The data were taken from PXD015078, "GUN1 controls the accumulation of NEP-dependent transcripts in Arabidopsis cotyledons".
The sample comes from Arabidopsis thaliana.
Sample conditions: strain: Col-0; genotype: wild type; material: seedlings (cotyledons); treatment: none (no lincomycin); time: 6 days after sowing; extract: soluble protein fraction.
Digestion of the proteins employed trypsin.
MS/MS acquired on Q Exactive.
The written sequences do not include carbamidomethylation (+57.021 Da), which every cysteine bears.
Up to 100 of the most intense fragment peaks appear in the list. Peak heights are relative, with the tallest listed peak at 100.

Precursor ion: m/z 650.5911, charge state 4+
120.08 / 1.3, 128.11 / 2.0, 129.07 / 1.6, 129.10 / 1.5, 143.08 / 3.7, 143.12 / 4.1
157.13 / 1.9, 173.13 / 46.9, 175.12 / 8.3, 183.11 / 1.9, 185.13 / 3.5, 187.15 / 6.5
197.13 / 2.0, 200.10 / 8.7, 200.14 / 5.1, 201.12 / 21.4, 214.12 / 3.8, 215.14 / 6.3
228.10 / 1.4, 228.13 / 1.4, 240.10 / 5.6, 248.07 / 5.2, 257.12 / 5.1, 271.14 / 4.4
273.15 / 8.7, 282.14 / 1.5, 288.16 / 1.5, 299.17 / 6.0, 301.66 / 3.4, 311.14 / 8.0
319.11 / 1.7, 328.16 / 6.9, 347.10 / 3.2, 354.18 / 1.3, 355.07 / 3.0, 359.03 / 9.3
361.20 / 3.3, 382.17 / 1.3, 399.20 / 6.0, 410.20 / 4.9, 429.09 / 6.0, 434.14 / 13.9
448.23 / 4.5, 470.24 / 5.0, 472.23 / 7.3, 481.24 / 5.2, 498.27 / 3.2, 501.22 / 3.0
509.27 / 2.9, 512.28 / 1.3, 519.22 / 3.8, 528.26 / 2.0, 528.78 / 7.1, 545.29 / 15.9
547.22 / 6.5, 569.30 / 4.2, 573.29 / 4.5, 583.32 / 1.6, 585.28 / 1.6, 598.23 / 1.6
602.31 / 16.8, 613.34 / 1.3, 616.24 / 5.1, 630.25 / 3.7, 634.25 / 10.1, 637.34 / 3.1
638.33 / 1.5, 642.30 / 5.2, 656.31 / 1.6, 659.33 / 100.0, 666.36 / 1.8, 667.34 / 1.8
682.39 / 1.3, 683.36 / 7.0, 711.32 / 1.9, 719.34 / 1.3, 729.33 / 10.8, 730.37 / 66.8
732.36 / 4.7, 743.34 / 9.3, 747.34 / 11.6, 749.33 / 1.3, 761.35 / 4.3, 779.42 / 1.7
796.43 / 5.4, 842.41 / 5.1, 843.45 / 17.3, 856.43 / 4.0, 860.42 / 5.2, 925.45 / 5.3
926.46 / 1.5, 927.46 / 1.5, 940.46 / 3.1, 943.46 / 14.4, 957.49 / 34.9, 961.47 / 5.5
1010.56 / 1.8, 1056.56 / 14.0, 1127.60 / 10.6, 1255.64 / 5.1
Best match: TVSCADILTIAAQQAVNLAGGPSWR
Estimated confidence: very high
Formula: C112H183N33O36S; Monoisotopic mass: 2598.3224 Da; Precursor error: +4.9 ppm; Cleavages seen: 19 of 24; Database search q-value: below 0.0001; Precursor neutral mass: 2598.335 Da; Order taken from the database: T1-V2, C4-A5, I10-Q13
Interpreted peaks: 129.07 AG internal; 143.08 AA internal; 157.13 IA-CO internal; 173.13 a2; 175.12 y1; 183.11 b2-H2O; 185.13 IA internal; 187.15 LT-CO internal; 197.13 LT-H2O internal; 200.10 AQ internal; 200.14 NL-CO internal; 201.12 b2; 214.12 VN internal; 215.14 LT internal; 228.13 NL internal; 248.07 SC internal; 257.12 QQ internal; 271.14 AAQ internal; 273.15 y4(2+); 288.16 b3; 299.17 QAV internal; 301.66 y5(2+); 319.11 SCA internal; 328.16 AQQ internal; 347.10 CAD internal; 361.20 y2; 399.20 AAQQ internal; 434.14 SCAD internal; 448.23 y3; 501.22 b5-H2O; 519.22 b5; 528.26 y4-NH3; 545.29 y4; 585.28 y5-NH3; 602.31 y5; 616.24 b6-H2O; 634.25 b6; 642.30 y6-NH3; 659.33 y6; 683.36 y13-H2O(2+); 719.34 a7; 729.33 b7-H2O; 730.37 y7; 747.34 b7; 842.41 b8-H2O; 843.45 y8; 860.42 b8; 940.46 y9-NH3; 943.46 b9-H2O; 957.49 y9; 961.47 b9; 1056.56 y10; 1127.60 y11; 1255.64 y12